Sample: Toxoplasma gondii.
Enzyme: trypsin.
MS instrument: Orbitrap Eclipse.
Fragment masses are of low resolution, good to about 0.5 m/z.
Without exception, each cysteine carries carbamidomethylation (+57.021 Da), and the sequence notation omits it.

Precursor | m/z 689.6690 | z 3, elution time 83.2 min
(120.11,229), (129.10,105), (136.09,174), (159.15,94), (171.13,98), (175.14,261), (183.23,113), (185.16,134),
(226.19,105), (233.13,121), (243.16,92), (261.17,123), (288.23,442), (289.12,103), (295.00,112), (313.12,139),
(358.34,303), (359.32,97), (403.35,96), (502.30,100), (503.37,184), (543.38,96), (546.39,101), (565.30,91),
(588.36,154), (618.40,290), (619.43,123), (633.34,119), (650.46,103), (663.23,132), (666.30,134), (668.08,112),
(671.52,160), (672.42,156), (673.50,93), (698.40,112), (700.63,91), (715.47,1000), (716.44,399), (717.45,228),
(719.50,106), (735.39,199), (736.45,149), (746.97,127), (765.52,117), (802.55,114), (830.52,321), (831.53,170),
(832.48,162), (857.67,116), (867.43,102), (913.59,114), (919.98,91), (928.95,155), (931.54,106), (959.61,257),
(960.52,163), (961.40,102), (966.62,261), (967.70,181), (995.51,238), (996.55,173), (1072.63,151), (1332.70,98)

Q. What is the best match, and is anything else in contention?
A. AAGGALM[Oxidation]FPYLEDPNTDIR
How sure: 0.99

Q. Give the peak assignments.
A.
120.11,immonium F
136.09,immonium Y
175.14,y1
288.23,y2
358.34,y6++
403.35,y3
588.36,b7
618.40,y5
668.08,b13-H2O++
698.40,y6-NH3
715.47,y6
716.44,y6 isotope
735.39,b8
830.52,y7
831.53,y7 isotope
959.61,y8
960.52,y8 isotope
995.51,b10
996.55,b10 isotope
1072.63,y9
1332.70,y11

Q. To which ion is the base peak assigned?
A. mz=715.47; ion=y6; description=the last 6 residues (PNTDIR), charge 1+